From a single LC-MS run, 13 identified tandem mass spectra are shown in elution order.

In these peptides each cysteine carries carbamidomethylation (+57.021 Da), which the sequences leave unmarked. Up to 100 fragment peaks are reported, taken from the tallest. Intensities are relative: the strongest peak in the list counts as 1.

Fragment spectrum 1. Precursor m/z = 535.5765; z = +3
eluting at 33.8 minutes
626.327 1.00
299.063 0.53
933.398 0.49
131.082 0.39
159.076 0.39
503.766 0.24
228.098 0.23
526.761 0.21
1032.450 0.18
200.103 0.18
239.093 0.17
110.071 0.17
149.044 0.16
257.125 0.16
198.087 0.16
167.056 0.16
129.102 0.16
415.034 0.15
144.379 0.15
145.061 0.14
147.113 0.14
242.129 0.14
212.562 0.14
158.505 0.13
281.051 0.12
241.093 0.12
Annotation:
147.113	y1
626.327	y6
933.398	y8
159.076	b2
129.102	y1-H2O
228.098	b3-H2O
131.082	a2
145.061	int SG
200.103	int AQ
257.125	int GAQ
110.071	immonium H
Sequence: ASSGAQAVCM(+15.99)PGTHSK
Match confidence: 90%
Chemical formula: C63H105N21O24S2
Theoretical neutral mass: 1603.7083 Da
Precursor mass error: -0.4 ppm
Share of listed intensity explained: 55%
Order taken from the database: A1-S2, S3-V8, C9-M10, P11-S15

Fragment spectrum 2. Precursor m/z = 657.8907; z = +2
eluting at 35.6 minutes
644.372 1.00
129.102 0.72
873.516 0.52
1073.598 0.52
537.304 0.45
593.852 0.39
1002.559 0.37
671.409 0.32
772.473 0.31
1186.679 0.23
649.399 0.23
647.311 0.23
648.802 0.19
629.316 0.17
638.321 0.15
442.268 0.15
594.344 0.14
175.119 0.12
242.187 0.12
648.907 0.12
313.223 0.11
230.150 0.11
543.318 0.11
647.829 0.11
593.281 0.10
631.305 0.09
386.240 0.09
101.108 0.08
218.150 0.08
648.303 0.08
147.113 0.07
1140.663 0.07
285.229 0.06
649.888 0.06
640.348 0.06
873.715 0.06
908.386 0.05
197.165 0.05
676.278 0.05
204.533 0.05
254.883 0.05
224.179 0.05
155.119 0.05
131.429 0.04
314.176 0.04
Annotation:
175.119	y1
644.372	y6
772.473	y7
873.516	y8
1002.559	y9
1073.598	y10
537.304	y10 2+
1186.679	y11
242.187	b2
313.223	b3
442.268	b4
543.318	b5
671.409	b6
1140.663	b11
314.176	y6-NH3 2+
224.179	b2-H2O
101.108	a1
285.229	a3
230.150	int TK
Sequence: KLAETKPTVATR
Match confidence: 99%
Chemical formula: C57H103N17O18
Theoretical neutral mass: 1313.7667 Da
Precursor mass error: +0.1 ppm
Share of listed intensity explained: 58%
Order taken from the database: P7-T11

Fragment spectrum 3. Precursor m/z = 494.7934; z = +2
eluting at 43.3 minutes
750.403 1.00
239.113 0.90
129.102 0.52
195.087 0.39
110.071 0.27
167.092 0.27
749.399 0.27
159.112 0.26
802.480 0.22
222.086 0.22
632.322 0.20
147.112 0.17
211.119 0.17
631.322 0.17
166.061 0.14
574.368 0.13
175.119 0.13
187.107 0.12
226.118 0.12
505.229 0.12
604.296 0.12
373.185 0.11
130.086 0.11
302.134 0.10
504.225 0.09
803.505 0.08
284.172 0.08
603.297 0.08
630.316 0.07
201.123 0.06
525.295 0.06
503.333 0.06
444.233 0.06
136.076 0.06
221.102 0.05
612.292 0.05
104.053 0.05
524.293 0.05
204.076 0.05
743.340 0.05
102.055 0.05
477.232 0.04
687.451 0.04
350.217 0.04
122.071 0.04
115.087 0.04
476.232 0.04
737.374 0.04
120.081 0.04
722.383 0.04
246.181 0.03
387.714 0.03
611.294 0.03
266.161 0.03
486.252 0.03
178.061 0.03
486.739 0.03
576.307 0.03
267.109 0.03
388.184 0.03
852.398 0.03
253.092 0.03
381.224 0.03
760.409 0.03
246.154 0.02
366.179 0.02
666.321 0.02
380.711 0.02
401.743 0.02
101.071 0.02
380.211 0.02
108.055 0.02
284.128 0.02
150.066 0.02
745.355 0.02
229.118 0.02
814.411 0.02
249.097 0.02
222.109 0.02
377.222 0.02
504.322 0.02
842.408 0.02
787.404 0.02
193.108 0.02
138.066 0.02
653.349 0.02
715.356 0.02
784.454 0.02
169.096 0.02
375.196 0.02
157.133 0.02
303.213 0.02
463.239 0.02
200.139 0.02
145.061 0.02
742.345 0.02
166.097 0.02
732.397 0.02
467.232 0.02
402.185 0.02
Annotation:
175.119	y1
303.213	y2
503.333	y4
574.368	y5
687.451	y6
802.480	y7
401.743	y7 2+
187.107	b2
302.134	b3
486.252	b5
169.096	b2-H2O
284.128	b3-H2O
159.112	a2
Sequence: SVDLATVKR
Match confidence: 90%
Chemical formula: C42H77N13O14
Theoretical neutral mass: 987.5713 Da
Precursor mass error: +1.0 ppm
Share of listed intensity explained: 13%
Order taken from the database: S1-V2, T6-V7
Another precursor seems to contribute: THPQFMVK/2 at m/z 494.26, with y1 147.112, b2 239.113, y2 246.181, y3 377.222, y4 524.293, b5 611.294, y6 749.399

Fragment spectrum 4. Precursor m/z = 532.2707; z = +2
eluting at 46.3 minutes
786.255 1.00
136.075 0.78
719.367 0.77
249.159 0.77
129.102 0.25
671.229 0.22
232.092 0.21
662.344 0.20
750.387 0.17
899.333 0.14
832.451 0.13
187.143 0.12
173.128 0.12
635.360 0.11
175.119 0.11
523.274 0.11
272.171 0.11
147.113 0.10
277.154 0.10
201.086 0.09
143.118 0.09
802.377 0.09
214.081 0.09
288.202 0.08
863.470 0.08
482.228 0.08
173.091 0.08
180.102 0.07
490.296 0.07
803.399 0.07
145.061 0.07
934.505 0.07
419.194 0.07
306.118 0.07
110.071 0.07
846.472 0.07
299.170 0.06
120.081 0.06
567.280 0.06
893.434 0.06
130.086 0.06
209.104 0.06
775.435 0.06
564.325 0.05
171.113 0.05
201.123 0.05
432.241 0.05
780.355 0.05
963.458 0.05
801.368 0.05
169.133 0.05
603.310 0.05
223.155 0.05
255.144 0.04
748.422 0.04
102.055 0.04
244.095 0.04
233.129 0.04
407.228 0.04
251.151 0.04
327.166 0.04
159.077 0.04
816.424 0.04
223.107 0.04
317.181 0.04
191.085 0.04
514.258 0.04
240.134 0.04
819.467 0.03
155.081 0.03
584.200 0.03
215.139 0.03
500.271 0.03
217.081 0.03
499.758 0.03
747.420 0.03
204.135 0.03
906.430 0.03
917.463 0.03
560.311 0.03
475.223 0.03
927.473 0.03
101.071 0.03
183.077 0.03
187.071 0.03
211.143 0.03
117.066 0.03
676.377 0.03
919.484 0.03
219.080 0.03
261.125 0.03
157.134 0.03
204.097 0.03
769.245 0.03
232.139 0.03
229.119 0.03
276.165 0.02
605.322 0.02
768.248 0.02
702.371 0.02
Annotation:
175.119	y1
276.165	y2
490.296	y4
605.322	y5
662.344	y6
719.367	y7
832.451	y8
919.484	y9
145.061	b2
232.092	b3
214.081	b3-H2O
327.166	b4-H2O
117.066	a2
204.097	a3
Sequence: SGSLGGDTITR
Match confidence: 99%
Chemical formula: C42H74N14O18
Theoretical neutral mass: 1062.5306 Da
Precursor mass error: -3.5 ppm
Share of listed intensity explained: 20%
Order taken from the database: S1-G2, T8-I9

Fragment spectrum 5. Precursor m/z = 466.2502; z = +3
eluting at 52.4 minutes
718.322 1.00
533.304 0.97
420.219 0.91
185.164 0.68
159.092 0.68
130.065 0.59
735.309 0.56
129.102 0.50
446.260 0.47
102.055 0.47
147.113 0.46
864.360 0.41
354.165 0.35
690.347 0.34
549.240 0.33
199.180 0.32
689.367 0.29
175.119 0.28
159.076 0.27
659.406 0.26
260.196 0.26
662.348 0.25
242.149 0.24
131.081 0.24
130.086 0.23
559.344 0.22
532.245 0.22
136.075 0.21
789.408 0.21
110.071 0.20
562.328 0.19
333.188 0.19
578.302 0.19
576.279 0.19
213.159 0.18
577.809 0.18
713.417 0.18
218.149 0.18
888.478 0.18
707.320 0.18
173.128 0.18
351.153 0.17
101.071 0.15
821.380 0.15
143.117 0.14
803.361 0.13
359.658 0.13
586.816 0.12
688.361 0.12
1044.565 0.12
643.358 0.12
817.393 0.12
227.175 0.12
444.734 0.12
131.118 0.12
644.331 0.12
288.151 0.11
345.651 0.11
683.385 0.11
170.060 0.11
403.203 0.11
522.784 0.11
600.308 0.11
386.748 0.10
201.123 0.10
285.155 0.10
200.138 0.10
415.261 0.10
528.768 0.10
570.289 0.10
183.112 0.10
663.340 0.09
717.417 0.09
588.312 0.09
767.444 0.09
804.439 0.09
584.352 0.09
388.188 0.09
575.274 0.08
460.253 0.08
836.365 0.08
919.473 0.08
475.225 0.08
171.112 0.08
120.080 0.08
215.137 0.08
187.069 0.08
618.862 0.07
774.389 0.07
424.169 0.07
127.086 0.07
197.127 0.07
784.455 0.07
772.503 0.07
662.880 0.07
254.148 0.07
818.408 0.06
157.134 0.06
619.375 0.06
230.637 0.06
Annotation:
147.113	y1
260.196	y2
446.260	y4
559.344	y5
717.417	y7
804.439	y8
919.473	y9
528.768	y10 2+
129.102	y1-H2O
130.086	y1-NH3
230.637	b4-H2O 2+
576.279	b5-NH3
288.151	b5-H2O 2+
821.380	b8-NH3
101.071	a1
200.138	a2
460.253	precursor-H2O 3+
102.055	immonium E
110.071	immonium H
Sequence: QVIHDSGTIGELK
Match confidence: 95%
Chemical formula: C60H101N17O21
Theoretical neutral mass: 1395.7358 Da
Precursor mass error: -5.0 ppm
Share of listed intensity explained: 20%
Order taken from the database: Q1-I3, G7-T8, G10-E11

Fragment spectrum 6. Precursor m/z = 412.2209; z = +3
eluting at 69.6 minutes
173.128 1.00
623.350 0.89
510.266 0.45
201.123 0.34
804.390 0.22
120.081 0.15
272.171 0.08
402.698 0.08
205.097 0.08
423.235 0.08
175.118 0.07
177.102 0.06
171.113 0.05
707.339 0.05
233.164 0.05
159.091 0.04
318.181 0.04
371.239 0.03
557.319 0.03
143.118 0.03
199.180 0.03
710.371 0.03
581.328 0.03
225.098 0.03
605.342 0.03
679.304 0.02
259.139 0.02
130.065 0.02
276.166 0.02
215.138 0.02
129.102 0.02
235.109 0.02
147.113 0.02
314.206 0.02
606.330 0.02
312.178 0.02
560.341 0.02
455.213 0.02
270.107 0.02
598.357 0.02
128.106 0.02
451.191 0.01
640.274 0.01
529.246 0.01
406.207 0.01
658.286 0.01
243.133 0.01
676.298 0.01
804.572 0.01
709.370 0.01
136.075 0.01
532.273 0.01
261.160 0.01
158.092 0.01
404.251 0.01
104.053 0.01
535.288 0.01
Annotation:
147.113	y1
404.251	y3
535.288	y4
707.339	y6
804.390	y7
402.698	y7 2+
171.113	b2
318.181	b3
129.102	y1-H2O
143.118	a2
104.053	immonium M
120.081	immonium F
Sequence: LGFLPGDMKEK
Match confidence: 99%
Chemical formula: C56H91N13O16S
Theoretical neutral mass: 1233.6427 Da
Precursor mass error: -1.5 ppm
Share of listed intensity explained: 15%
Order taken from the database: L1-G2, G6-D7, K9-E10
Another precursor seems to contribute: SHPELDWVPR/3 at m/z 412.54, with y1 175.118, b2 225.098, y2 272.171, y3 371.239, b4 451.191, y4 557.319, b6 679.304

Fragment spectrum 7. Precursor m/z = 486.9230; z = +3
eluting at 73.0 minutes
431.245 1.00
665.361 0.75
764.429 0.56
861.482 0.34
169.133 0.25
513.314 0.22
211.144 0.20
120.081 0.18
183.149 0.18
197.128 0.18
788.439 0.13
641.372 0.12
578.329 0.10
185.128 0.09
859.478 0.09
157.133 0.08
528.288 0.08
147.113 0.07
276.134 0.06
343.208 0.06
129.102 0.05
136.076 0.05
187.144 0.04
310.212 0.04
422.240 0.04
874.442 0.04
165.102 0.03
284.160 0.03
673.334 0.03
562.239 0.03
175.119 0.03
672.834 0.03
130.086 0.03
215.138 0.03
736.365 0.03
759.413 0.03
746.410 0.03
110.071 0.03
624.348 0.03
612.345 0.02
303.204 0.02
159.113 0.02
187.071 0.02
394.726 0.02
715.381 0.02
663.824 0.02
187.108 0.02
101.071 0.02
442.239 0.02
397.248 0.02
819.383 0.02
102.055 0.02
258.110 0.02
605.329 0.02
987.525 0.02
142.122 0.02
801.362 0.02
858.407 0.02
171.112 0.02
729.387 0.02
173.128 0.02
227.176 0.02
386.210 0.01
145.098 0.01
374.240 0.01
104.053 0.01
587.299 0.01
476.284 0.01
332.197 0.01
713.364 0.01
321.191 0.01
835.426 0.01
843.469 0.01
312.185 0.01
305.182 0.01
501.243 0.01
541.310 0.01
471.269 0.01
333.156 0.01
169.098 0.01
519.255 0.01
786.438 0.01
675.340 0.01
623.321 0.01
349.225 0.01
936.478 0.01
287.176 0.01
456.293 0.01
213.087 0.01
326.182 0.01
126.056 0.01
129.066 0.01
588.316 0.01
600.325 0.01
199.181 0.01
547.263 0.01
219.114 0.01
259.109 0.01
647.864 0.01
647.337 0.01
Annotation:
147.113	y1
305.182	y3
442.239	y4
541.310	y5
612.345	y6
759.413	y7
874.442	y8
987.525	y9
587.299	y11 2+
673.334	y13 2+
215.138	b2
129.102	y1-H2O
130.086	y1-NH3
197.128	b2-H2O
187.144	a2
102.055	immonium E
110.071	immonium H
120.081	immonium F
Sequence: LTAGELDFAVHSAK
Match confidence: 90%
Chemical formula: C65H103N17O21
Theoretical neutral mass: 1457.7514 Da
Precursor mass error: -2.9 ppm
Share of listed intensity explained: 13%
Order taken from the database: G4-E5, S12-A13
Another precursor seems to contribute: IAFQGLPAR/2 at m/z 486.79, with y1 175.119, b2 185.128, b3 332.197, y3 343.208, y4 456.293, y5 513.314, y6 641.372, y7 788.439, y8 859.478

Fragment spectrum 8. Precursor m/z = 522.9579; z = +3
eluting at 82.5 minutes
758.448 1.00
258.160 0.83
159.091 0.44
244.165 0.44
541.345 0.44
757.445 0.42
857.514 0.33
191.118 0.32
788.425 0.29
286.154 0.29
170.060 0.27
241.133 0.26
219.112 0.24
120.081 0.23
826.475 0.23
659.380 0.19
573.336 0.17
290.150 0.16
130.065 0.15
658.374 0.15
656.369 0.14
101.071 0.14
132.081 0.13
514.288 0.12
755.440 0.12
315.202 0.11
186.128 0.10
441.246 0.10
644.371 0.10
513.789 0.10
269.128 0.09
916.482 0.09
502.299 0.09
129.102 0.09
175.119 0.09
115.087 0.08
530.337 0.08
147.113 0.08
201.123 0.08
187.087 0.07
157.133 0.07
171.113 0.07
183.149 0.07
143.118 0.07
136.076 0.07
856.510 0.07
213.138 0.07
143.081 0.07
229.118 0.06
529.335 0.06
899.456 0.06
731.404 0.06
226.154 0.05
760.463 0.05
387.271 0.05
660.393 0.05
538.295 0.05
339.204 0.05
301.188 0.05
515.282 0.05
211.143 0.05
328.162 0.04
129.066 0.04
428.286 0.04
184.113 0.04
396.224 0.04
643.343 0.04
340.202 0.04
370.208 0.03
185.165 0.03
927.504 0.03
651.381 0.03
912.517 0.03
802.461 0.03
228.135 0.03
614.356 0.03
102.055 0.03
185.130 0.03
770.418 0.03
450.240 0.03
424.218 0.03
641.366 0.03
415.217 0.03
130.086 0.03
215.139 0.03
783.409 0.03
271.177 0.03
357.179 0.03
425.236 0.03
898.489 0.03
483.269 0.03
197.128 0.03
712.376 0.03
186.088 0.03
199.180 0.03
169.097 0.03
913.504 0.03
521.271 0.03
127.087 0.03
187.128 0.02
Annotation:
175.119	y1
387.271	y3
502.299	y4
573.336	y5
644.371	y6
731.404	y7
788.425	y8
916.482	y9
143.081	b2
370.208	b4
441.246	b5
538.295	b6
651.381	b7
271.177	y2-NH3
770.418	y8-H2O
899.456	y9-NH3
424.218	b5-NH3
521.271	b6-NH3
115.087	a2
101.071	immonium Q
Sequence: AAINAPIQGSAADVIR
Match confidence: 90%
Chemical formula: C67H115N21O22
Theoretical neutral mass: 1565.8526 Da
Precursor mass error: -0.4 ppm
Share of listed intensity explained: 14%
Order taken from the database: I3-N4, V14-I15
Another precursor seems to contribute: WVVETLAPK/2 at m/z 521.80, with y1 147.113, y2 244.165, b2 286.154, y3 315.202, y4 428.286, y5 529.335, y6 658.374, y7 757.445, y8 856.510

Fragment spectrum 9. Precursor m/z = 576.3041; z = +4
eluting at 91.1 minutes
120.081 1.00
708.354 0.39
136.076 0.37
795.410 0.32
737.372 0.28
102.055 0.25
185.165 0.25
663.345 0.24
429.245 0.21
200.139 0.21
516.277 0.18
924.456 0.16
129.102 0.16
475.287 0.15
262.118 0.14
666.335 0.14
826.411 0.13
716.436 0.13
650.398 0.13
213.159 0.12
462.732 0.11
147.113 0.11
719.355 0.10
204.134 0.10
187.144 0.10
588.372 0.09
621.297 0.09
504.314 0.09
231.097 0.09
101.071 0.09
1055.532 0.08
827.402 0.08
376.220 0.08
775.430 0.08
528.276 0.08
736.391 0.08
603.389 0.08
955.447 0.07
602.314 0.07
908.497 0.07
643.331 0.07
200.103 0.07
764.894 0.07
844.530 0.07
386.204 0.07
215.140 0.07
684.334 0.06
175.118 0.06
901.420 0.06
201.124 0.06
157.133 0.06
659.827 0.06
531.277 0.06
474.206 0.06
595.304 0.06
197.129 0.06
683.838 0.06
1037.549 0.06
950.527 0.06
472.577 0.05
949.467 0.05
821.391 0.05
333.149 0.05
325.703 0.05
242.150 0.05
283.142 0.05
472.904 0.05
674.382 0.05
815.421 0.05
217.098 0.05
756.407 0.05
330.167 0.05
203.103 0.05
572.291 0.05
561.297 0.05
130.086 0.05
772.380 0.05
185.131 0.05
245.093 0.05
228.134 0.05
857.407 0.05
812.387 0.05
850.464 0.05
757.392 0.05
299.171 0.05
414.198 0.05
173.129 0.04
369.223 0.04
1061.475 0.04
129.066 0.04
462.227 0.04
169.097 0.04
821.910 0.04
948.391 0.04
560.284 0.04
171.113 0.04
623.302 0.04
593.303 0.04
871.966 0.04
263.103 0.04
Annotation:
175.118	y1
462.227	y4
561.297	y5
795.410	y7
908.497	y8
602.314	y11 2+
659.827	y12 2+
708.354	y13 2+
472.577	y13 3+
764.894	y14 2+
815.421	y15 2+
871.966	y16 2+
262.118	b2
560.284	b5
593.303	y11-H2O 2+
245.093	b2-NH3
756.407	b7-H2O
757.392	b7-NH3
1055.532	b20-H2O 2+
299.171	int AQV
621.297	int PDTGHL
101.071	immonium Q
102.055	immonium E
120.081	immonium F
Sequence: FNAQVLTLPDTGHLPHVEASR
Match confidence: 99%
Chemical formula: C102H160N30O31
Theoretical neutral mass: 2301.1866 Da
Precursor mass error: +0.3 ppm
Share of listed intensity explained: 33%
Order taken from the database: F1-N2, A3-V5, T11-H13, P15-H16, E18-S20
Another precursor seems to contribute: TEVLEAEEYFSPGQK/3 at m/z 576.28, with y1 147.113, b2 231.097, b3 330.167, y4 429.245, y5 516.277, b5 572.291, b6 643.331, y6 663.345, y7 826.411, y8 955.447

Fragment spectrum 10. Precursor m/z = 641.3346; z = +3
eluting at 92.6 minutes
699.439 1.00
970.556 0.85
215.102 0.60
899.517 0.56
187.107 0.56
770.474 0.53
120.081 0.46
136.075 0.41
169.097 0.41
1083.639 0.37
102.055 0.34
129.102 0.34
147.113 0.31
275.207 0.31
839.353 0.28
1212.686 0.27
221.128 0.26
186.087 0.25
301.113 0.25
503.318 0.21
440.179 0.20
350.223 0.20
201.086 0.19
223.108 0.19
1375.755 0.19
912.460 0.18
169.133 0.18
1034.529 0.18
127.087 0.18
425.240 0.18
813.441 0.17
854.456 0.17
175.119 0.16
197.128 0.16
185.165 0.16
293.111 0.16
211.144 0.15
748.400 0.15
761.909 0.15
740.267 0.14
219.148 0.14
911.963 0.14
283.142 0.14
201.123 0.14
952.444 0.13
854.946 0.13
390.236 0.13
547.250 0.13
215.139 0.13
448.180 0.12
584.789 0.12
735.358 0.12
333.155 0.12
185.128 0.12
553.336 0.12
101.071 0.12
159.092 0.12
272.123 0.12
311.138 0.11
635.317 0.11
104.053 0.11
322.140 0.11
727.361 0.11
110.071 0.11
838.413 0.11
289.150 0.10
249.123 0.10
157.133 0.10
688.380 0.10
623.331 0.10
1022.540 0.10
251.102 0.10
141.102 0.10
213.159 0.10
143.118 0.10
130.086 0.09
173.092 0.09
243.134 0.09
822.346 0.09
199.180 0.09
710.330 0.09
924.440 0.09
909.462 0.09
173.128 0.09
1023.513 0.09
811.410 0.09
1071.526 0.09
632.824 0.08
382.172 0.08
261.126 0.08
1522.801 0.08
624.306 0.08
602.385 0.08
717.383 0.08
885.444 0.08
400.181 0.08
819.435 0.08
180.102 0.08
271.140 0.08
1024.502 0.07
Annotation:
147.113	y1
275.207	y2
390.236	y3
503.318	y4
602.385	y5
699.439	y6
350.223	y6 2+
770.474	y7
899.517	y8
970.556	y9
1083.639	y10
1212.686	y11
1375.755	y12
688.380	y12 2+
1522.801	y13
761.909	y13 2+
854.456	y15 2+
911.963	y16 2+
215.102	b2
272.123	b3
400.181	b4
547.250	b5
839.353	b7
952.444	b8
129.102	y1-H2O
130.086	y1-NH3
382.172	b4-H2O
187.107	a2
924.440	a8
141.102	int AP-CO
157.133	int IA-CO
169.097	int AP
169.133	int PV-CO
173.092	int AE-CO
185.128	int IA
185.165	int VL-CO
186.087	int GQ
197.128	int PV
201.086	int AE
213.159	int VL
215.139	int EI-CO
243.134	int EI
283.142	int FY-CO
293.111	int YE
301.113	int DGQ
311.138	int FY
333.155	int GQF
425.240	int PVLD
440.179	int FYE
448.180	int DGQF
553.336	int PVLDK
101.071	immonium Q
102.055	immonium E
120.081	immonium F
136.075	immonium Y
912.460	y16 2+ isotope
Sequence: VDGQFYEIAEAPVLDKK
Match confidence: 99%
Chemical formula: C88H136N20O28
Theoretical neutral mass: 1920.9833 Da
Precursor mass error: -0.7 ppm
Share of listed intensity explained: 72%
Order taken from the database: none

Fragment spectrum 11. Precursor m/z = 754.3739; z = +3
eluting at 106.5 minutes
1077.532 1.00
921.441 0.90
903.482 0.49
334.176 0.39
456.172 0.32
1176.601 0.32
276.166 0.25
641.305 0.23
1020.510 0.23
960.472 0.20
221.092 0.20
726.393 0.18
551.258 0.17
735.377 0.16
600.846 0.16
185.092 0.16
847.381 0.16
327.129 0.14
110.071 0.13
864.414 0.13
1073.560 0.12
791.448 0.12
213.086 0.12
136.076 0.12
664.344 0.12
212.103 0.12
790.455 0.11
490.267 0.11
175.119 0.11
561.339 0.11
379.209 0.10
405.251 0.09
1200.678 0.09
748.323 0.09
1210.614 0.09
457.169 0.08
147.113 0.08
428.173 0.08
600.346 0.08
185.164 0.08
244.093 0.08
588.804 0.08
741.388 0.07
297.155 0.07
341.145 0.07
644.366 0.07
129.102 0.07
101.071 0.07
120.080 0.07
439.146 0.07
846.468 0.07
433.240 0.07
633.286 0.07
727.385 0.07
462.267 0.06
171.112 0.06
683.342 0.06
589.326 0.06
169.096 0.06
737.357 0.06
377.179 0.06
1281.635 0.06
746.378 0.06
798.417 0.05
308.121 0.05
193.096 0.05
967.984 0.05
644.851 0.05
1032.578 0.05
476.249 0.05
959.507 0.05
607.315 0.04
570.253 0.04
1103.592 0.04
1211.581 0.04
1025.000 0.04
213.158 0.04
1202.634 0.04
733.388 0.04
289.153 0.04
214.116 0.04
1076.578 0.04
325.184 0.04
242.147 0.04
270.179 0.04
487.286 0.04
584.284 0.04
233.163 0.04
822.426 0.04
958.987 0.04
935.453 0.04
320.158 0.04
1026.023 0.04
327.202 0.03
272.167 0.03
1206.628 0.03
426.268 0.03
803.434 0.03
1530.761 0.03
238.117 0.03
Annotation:
175.119	y1
276.166	y2
633.286	y6
748.323	y7
847.381	y8
960.472	y9
1073.560	y10
1210.614	y11
1281.635	y12
741.388	y14 2+
903.482	y17 2+
213.086	b2
327.129	b3
456.172	b4
958.987	y18-H2O 2+
439.146	b4-NH3
185.092	a2
244.093	int AGD
325.184	int PNI
341.145	int PNE
110.071	immonium H
Sequence: DPNEPNISIAHLIVDNAGDTR
Match confidence: 99%
Chemical formula: C95H153N29O35
Theoretical neutral mass: 2260.1084 Da
Precursor mass error: -3.8 ppm
Share of listed intensity explained: 26%
Order taken from the database: D1-P2, P5-I7, S8-I9, N16-D19

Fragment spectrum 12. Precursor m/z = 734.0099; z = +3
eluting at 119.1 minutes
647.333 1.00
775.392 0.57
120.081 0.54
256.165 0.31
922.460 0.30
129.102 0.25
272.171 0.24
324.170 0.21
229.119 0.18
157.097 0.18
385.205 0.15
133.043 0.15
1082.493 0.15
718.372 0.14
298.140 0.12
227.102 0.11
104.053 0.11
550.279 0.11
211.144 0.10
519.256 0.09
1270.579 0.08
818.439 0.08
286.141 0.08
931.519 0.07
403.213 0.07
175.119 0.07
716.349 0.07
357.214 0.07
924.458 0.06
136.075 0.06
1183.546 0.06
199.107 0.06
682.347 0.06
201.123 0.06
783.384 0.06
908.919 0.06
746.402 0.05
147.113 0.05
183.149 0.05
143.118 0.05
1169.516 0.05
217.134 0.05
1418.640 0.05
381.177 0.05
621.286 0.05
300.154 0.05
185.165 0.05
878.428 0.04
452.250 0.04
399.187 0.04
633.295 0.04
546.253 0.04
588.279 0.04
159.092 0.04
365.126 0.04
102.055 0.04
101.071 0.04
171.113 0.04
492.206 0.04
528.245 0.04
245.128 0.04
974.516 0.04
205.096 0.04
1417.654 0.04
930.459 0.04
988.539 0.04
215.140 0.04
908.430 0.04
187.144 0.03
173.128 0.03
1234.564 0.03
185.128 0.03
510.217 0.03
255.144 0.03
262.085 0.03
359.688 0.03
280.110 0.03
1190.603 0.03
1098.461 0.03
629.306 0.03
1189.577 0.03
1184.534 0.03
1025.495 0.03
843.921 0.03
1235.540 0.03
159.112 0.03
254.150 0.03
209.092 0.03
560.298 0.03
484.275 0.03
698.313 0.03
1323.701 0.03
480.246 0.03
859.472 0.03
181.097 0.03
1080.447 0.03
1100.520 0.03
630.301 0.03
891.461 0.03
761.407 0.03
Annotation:
175.119	y1
272.171	y2
403.213	y3
550.279	y4
647.333	y5
324.170	y5 2+
718.372	y6
359.688	y6 2+
775.392	y7
922.460	y8
1082.493	y9
1183.546	y10
1270.579	y11
1417.654	y12
157.097	b2
256.165	b3
385.205	b4
682.347	b7
783.384	b8
930.459	b9
255.144	y2-NH3
630.301	y5-NH3
1100.520	b11-H2O
129.102	a2
357.214	a4
199.107	int EP-CO
201.123	int VE-CO
205.096	int FG
209.092	int EP-H2O
217.134	int PF-CO
227.102	int EP
229.119	int VE
245.128	int PF
262.085	int TC
298.140	int PEA
365.126	int CFG
399.187	int PEAT
546.253	int PEATF
102.055	immonium E
104.053	immonium M
120.081	immonium F
133.043	immonium C(cam)
Sequence: GVVEPEATFSTCFGAPFMPR
Match confidence: 99%
Chemical formula: C99H146N24O29S2
Theoretical neutral mass: 2199.0129 Da
Precursor mass error: -2.3 ppm
Share of listed intensity explained: 71%
Order taken from the database: G1-V2, P5-A7

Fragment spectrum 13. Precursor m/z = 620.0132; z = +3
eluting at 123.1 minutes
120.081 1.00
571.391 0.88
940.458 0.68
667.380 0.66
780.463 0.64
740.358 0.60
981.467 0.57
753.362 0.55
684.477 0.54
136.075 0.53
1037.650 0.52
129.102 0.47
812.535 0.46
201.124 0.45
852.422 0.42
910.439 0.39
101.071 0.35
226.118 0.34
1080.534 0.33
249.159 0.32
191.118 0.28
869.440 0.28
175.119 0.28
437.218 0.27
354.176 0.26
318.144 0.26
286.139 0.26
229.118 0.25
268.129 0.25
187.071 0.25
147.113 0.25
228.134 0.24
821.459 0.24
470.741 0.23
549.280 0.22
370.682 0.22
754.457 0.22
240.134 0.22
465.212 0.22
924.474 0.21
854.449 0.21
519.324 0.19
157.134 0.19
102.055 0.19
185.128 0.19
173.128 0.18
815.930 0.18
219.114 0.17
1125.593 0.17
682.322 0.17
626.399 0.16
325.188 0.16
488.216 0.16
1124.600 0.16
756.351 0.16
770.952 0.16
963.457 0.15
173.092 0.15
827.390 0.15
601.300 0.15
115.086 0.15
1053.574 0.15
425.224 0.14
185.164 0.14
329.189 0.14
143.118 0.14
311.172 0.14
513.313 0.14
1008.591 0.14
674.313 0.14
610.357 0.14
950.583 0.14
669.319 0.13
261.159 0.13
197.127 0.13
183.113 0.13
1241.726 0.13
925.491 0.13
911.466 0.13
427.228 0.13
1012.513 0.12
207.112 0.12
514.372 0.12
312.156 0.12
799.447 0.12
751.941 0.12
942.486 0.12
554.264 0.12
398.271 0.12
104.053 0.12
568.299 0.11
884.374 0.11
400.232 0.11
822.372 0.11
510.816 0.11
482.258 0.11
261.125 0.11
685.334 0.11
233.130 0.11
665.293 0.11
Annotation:
175.119	y1
514.372	y4
571.391	y5
684.477	y6
812.535	y7
1037.650	y9
519.324	y9 2+
1241.726	y11
187.071	b2
286.139	b3
674.313	b7
510.816	y9-NH3 2+
268.129	b3-H2O
102.055	a1
228.134	int GVA
318.144	int PYG
325.188	int GVAP
354.176	int PQQ
427.228	int QQLG
465.212	int PYGF
101.071	immonium Q
120.081	immonium F
136.075	immonium Y
Sequence: EGVAPYGFPQQLGLLLR
Match confidence: 99%
Chemical formula: C87H136N22O23
Theoretical neutral mass: 1857.0149 Da
Precursor mass error: +1.6 ppm
Share of listed intensity explained: 31%
Order taken from the database: E1-G2, A4-Y6, P9-Q10
Another precursor seems to contribute: GLKPGDVIVEVAQEFMK/3 at m/z 620.67, with y1 147.113, y3 425.224, y4 554.264, b7 667.380, y5 682.322, y6 753.362, b8 780.463, y7 852.422, y8 981.467, y9 1080.534

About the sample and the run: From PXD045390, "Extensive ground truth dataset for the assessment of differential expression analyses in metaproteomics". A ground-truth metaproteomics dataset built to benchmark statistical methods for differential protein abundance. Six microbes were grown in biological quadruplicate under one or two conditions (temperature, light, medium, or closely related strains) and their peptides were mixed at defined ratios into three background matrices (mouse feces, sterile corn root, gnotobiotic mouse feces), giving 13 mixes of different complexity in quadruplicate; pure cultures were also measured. Protease used: trypsin. Measured on Orbitrap Exploris 480 (HCD).